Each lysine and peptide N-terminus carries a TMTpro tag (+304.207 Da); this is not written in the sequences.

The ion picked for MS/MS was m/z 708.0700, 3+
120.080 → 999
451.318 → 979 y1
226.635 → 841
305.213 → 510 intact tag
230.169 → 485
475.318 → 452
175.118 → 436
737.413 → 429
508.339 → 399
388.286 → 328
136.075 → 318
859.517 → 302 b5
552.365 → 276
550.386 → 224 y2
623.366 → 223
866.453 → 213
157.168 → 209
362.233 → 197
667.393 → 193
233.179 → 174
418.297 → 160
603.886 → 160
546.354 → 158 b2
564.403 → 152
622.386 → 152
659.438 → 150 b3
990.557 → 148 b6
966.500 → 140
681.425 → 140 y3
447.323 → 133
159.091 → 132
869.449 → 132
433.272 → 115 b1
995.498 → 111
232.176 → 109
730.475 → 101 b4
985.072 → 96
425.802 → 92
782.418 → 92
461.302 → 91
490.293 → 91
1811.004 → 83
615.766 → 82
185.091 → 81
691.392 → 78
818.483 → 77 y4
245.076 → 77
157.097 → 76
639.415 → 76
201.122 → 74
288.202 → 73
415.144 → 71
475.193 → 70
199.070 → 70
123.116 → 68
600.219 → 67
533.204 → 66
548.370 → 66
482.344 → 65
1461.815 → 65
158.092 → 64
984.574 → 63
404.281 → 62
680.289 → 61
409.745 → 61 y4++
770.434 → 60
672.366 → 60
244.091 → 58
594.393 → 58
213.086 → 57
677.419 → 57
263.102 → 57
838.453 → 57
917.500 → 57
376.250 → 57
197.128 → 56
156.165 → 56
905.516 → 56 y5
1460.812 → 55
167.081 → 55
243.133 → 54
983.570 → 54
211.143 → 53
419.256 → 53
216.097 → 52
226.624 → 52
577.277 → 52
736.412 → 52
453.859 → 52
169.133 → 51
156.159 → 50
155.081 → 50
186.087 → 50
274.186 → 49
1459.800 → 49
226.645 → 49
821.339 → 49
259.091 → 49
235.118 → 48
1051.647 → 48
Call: QLLAEMVQSHMVK
ID confidence: confident
Other candidates: -
Chemical formula: C81[13C]14H162N20[15N]4O25S2 | Calculated mass: 2121.1935 Da | Intensity explained: 21% | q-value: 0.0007 | Protein: von Willebrand factor A domain-containing protein 8 (Vwa8, Q8CC88) | Species: Mus musculus | Order not fixed by the main ion series: V7-Q8

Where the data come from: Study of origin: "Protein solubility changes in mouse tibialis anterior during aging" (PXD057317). organism=Mus musculus. Tissue fractions run on short SDS gels, in-gel trypsin digestion, 18-plex TMT labelling, pooled, basic pH reverse-phase HPLC fractionation, nano C18 LC-MS/MS (90 min) on Orbitrap Exploris 480, data-dependent HCD. Experimental condition: material: tibialis anterior muscle; fraction: 42. Protease for the digest: trypsin. For these measurements the instrument was Orbitrap Exploris 480 and fragmentation was done by HCD.